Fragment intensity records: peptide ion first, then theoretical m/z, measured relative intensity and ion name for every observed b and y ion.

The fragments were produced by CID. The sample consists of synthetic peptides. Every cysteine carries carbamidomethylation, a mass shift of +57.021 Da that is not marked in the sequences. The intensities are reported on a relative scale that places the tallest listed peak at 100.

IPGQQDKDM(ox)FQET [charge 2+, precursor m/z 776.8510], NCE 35
249.108: 1 <y2>; 268.166: 1 <b3>; 377.167: 4 <y3>; 384.206: 1 <b7 2+>;
396.224: 6 <b4>; 441.719: 1 <b8 2+>; 515.213: 2 <y8 2+>; 515.237: 2 <b9 2+>;
524.235: 16 <y4>; 524.283: 16 <b5>; 579.243: 4 <y9 2+>; 588.771: 4 <b10 2+>;
639.310: 24 <b6>; 643.272: 9 <y10 2+>; 652.801: 42 <b11 2+>; 671.271: 10 <y5>;
717.322: 100 <b12 2+>; 720.309: 100 <y12 2+>; 767.405: 19 <b7>; 786.297: 1 <y6>;
882.432: 14 <b8>; 914.392: 11 <y7>; 1029.419: 24 <y8>; 1029.467: 24 <b9>;
1157.478: 6 <y9>; 1176.535: 19 <b10>; 1285.536: 1 <y10>; 1304.594: 11 <b11>;
1342.558: 12 <y11>; 1433.637: 1 <b12>; 1439.611: 1 <y12>

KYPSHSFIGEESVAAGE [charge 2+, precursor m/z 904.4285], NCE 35
276.119: 4 <y3>; 292.166: 2 <b2>; 347.156: 5 <y4>; 389.218: 2 <b3>;
446.225: 2 <y5>; 476.250: 2 <b4>; 509.261: 1 <b9 2+>; 533.257: 3 <y6>;
613.309: 7 <b5>; 638.304: 2 <b11 2+>; 662.299: 6 <y7>; 681.820: 12 <b12 2+>;
700.341: 8 <b6>; 710.323: 7 <y14 2+>; 731.354: 25 <b13 2+>; 758.849: 21 <y15 2+>;
766.873: 70 <b14 2+>; 791.342: 6 <y8>; 802.391: 100 <b15 2+>; 830.902: 100 <b16 2+>;
840.381: 36 <y16 2+>; 847.410: 12 <b7>; 848.363: 16 <y9>; 960.494: 22 <b8>;
961.447: 11 <y10>; 1017.515: 4 <b9>; 1108.516: 4 <y11>; 1146.558: 13 <b10>;
1195.548: 3 <y12>; 1275.600: 10 <b11>; 1332.607: 3 <y13>; 1362.632: 4 <b12>;
1419.639: 4 <y14>; 1461.701: 17 <b13>; 1516.691: 8 <y15>; 1532.738: 10 <b14>;
1603.775: 1 <b15>; 1660.797: 1 <b16>; 1679.755: 2 <y16>

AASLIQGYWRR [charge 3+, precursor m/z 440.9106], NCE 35
143.081: 9 <b2>; 166.114: 1 <y2 2+>; 175.119: 1 <y1>; 230.114: 2 <b3>;
340.685: 1 <y4 2+>; 343.198: 2 <b4>; 369.196: 3 <y5 2+>; 433.225: 7 <y6 2+>;
456.282: 1 <b5>; 489.767: 42 <y7 2+>; 546.309: 14 <y8 2+>; 573.806: 1 <b10 2+>;
584.340: 1 <b6>; 589.825: 100 <y9 2+>; 625.344: 9 <y10 2+>; 641.362: 1 <b7>;
804.425: 1 <b8>; 978.527: 1 <y7>

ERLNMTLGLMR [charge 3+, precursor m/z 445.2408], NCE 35
175.119: 1 <y1>; 200.121: 1 <b3 2+>; 210.125: 1 <y3 2+>; 238.636: 1 <y4 2+>;
257.143: 1 <b4 2+>; 286.151: 1 <b2>; 295.178: 15 <y5 2+>; 306.159: 9 <y2>;
322.663: 2 <b5 2+>; 345.702: 6 <y6 2+>; 373.187: 35 <b6 2+>; 399.235: 2 <b3>;
419.243: 12 <y3>; 429.729: 49 <b7 2+>; 458.239: 8 <b8 2+>; 468.244: 1 <y8 2+>;
476.265: 100 <y4>; 513.278: 2 <b4>; 514.781: 5 <b9 2+>; 524.786: 1 <y9 2+>;
580.302: 2 <b10 2+>; 589.349: 36 <y5>; 602.836: 2 <y10 2+>; 644.318: 6 <b5>;
690.397: 4 <y6>; 745.366: 12 <b6>; 821.437: 1 <y7>; 858.450: 1 <b7>;
915.472: 1 <b8>; 1028.556: 1 <b9>

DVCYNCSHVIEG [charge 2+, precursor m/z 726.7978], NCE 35
205.082: 1 <y2>; 215.103: 2 <b2>; 318.166: 3 <y3>; 321.166: 1 <y6 2+>;
375.133: 14 <b3>; 401.182: 2 <y7 2+>; 417.234: 2 <y4>; 458.203: 1 <y8 2+>;
538.197: 7 <b4>; 554.293: 13 <y5>; 568.218: 14 <b9 2+>; 619.750: 35 <y10 2+>;
624.760: 28 <b10 2+>; 641.325: 10 <y6>; 652.240: 43 <b5>; 669.284: 26 <y11 2+>;
689.282: 100 <b11 2+>; 801.356: 5 <y7>; 812.270: 2 <b6>; 899.302: 3 <b7>;
915.399: 11 <y8>; 1036.361: 4 <b8>; 1078.462: 9 <y9>; 1135.430: 14 <b9>;
1238.493: 4 <y10>; 1248.514: 55 <b10>; 1337.561: 1 <y11>

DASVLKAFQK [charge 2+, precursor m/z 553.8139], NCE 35
187.071: 11 <b2>; 274.103: 17 <b3>; 275.171: 8 <y2>; 307.679: 1 <b6 2+>;
311.190: 1 <y5 2+>; 343.198: 1 <b7 2+>; 367.732: 5 <y6 2+>; 373.172: 12 <b4>;
417.266: 20 <y7 2+>; 422.240: 15 <y3>; 460.782: 96 <y8 2+>; 480.761: 2 <b9 2+>;
486.256: 13 <b5>; 493.277: 46 <y4>; 496.300: 100 <y9 2+>; 614.351: 3 <b6>;
621.372: 60 <y5>; 685.388: 12 <b7>; 734.456: 98 <y6>; 832.456: 15 <b8>;
833.524: 28 <y7>; 920.556: 20 <y8>; 960.515: 21 <b9>; 991.594: 1 <y9>

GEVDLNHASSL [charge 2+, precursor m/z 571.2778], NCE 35
187.071: 14 <b2>; 219.134: 47 <y2>; 286.140: 10 <b3>; 306.166: 6 <y3>;
371.198: 4 <y7 2+>; 377.203: 5 <y4>; 383.180: 3 <b7 2+>; 401.167: 8 <b4>;
418.698: 1 <b8 2+>; 428.712: 1 <y8 2+>; 462.215: 7 <b9 2+>; 478.246: 74 <y9 2+>;
505.731: 51 <b10 2+>; 514.251: 31 <b5>; 514.262: 31 <y5>; 628.294: 39 <b6>;
628.305: 39 <y6>; 741.389: 20 <y7>; 765.353: 17 <b7>; 836.390: 25 <b8>;
856.416: 55 <y8>; 923.422: 100 <b9>; 955.484: 21 <y9>; 1010.454: 21 <b10>

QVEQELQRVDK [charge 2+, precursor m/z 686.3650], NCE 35
228.134: 6 <b2>; 262.140: 19 <y2>; 323.188: 1 <y5 2+>; 357.177: 11 <b3>;
361.208: 12 <y3>; 444.251: 4 <y7 2+>; 485.235: 4 <b4>; 506.265: 6 <b8 2+>;
508.280: 21 <y8 2+>; 517.309: 39 <y4>; 555.799: 9 <b9 2+>; 572.801: 46 <y9 2+>;
613.312: 53 <b10 2+>; 614.278: 43 <b5>; 622.336: 36 <y10 2+>; 645.368: 100 <y5>;
727.362: 5 <b6>; 758.452: 42 <y6>; 855.421: 8 <b7>; 887.495: 27 <y7>;
1011.522: 11 <b8>; 1015.553: 31 <y8>; 1110.590: 29 <b9>; 1144.596: 39 <y9>;
1225.617: 38 <b10>; 1243.664: 7 <y10>

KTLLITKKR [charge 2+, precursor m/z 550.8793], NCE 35
175.119: 42 <y1>; 230.150: 3 <b2>; 285.205: 3 <b5 2+>; 303.214: 13 <y2>;
323.224: 4 <y5 2+>; 335.729: 2 <b6 2+>; 343.234: 10 <b3>; 379.766: 9 <y6 2+>;
399.776: 6 <b7 2+>; 431.309: 8 <y3>; 436.308: 46 <y7 2+>; 456.318: 11 <b4>;
486.832: 67 <y8 2+>; 532.357: 100 <y4>; 569.402: 19 <b5>; 645.441: 31 <y5>;
670.450: 10 <b6>; 758.525: 38 <y6>; 798.545: 10 <b7>; 871.609: 26 <y7>;
926.640: 26 <b8>; 972.656: 16 <y8>

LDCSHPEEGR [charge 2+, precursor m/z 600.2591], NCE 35
175.119: 1 <y1>; 229.118: 1 <b2>; 232.140: 11 <y2>; 294.143: 1 <y5 2+>;
361.183: 7 <y3>; 362.672: 6 <y6 2+>; 389.149: 5 <b3>; 406.188: 2 <y7 2+>;
476.181: 1 <b4>; 484.693: 1 <b8 2+>; 490.226: 3 <y4>; 543.717: 23 <y9 2+>;
587.278: 100 <y5>; 613.240: 26 <b5>; 710.293: 1 <b6>; 724.337: 19 <y6>;
811.369: 18 <y7>; 839.335: 6 <b7>; 968.378: 17 <b8>; 1025.399: 1 <b9>;
1086.427: 1 <y9>

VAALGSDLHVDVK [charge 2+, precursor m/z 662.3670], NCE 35
242.150: 15 <b3>; 246.181: 25 <y2>; 355.234: 10 <b4>; 361.208: 13 <y3>;
412.255: 5 <b5>; 413.227: 4 <y7 2+>; 460.277: 14 <y4>; 482.267: 2 <b10 2+>;
485.254: 11 <y9 2+>; 499.287: 4 <b6>; 539.780: 5 <b11 2+>; 541.796: 31 <y10 2+>;
577.314: 74 <y11 2+>; 589.314: 3 <b12 2+>; 597.336: 22 <y5>; 612.833: 31 <y12 2+>;
614.314: 63 <b7>; 710.420: 37 <y6>; 727.398: 8 <b8>; 825.446: 21 <y7>;
864.457: 35 <b9>; 912.479: 25 <y8>; 963.526: 26 <b10>; 969.500: 100 <y9>;
1078.553: 70 <b11>; 1082.584: 14 <y10>; 1153.621: 8 <y11>; 1177.621: 18 <b12>;
1224.658: 2 <y12>

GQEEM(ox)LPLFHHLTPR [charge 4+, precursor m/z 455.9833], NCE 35
175.119: 3 <y1>; 186.087: 8 <b2>; 187.113: 2 <y3 2+>; 254.145: 1 <y6 3+>;
272.172: 2 <y2>; 303.168: 1 <y7 3+>; 312.185: 2 <y5 2+>; 315.130: 2 <b3>;
373.214: 41 <y9 3+>; 373.219: 41 <y3>; 380.714: 2 <y6 2+>; 410.908: 9 <y10 3+>;
444.173: 11 <b4>; 459.920: 1 <y11 3+>; 483.571: 1 <b12 3+>; 486.303: 2 <y4>;
502.934: 14 <y12 3+>; 510.791: 9 <y8 2+>; 517.254: 1 <b13 3+>; 545.949: 94 <y13 3+>;
549.605: 2 <b14 3+>; 559.317: 100 <y9 2+>; 588.635: 1 <y14 3+>; 591.208: 23 <b5>;
615.859: 4 <y10 2+>; 623.362: 4 <y5>; 668.311: 1 <b11 2+>; 689.377: 3 <y11 2+>;
704.292: 2 <b6>; 724.853: 2 <b12 2+>; 753.898: 1 <y12 2+>; 760.421: 1 <y6>;
775.377: 1 <b13 2+>; 801.345: 1 <b7>; 882.448: 1 <y14 2+>; 907.490: 1 <y7>;
1020.574: 1 <y8>

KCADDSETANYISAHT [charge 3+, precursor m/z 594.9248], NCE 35
164.584: 1 <y3 2+>; 180.589: 1 <b3 2+>; 208.100: 1 <y4 2+>; 238.102: 1 <b4 2+>;
257.124: 9 <y2>; 264.642: 1 <y5 2+>; 289.133: 1 <b2>; 295.616: 1 <b5 2+>;
328.162: 9 <y3>; 339.132: 2 <b6 2+>; 346.174: 3 <y6 2+>; 360.170: 1 <b3>;
403.196: 10 <y7 2+>; 403.653: 10 <b7 2+>; 415.194: 75 <y4>; 438.714: 5 <y8 2+>;
454.177: 14 <b8 2+>; 475.197: 6 <b4>; 489.238: 7 <y9 2+>; 489.695: 19 <b9 2+>;
528.278: 79 <y5>; 546.717: 30 <b10 2+>; 597.275: 2 <y11 2+>; 628.248: 71 <b11 2+>;
654.789: 2 <y12 2+>; 677.256: 9 <b6>; 684.790: 100 <b12 2+>; 691.341: 26 <y6>;
712.302: 2 <y13 2+>; 728.306: 14 <b13 2+>; 747.821: 1 <y14 2+>; 763.825: 31 <b14 2+>;
805.384: 43 <y7>; 806.299: 34 <b7>; 827.836: 6 <y15 2+>; 832.354: 56 <b15 2+>;
876.421: 7 <y8>; 907.346: 8 <b8>; 977.469: 3 <y9>; 978.383: 10 <b9>;
1092.426: 5 <b10>; 1106.511: 1 <y10>; 1193.543: 1 <y11>; 1255.490: 2 <b11>;
1494.634: 1 <y14>; 1526.643: 1 <b14>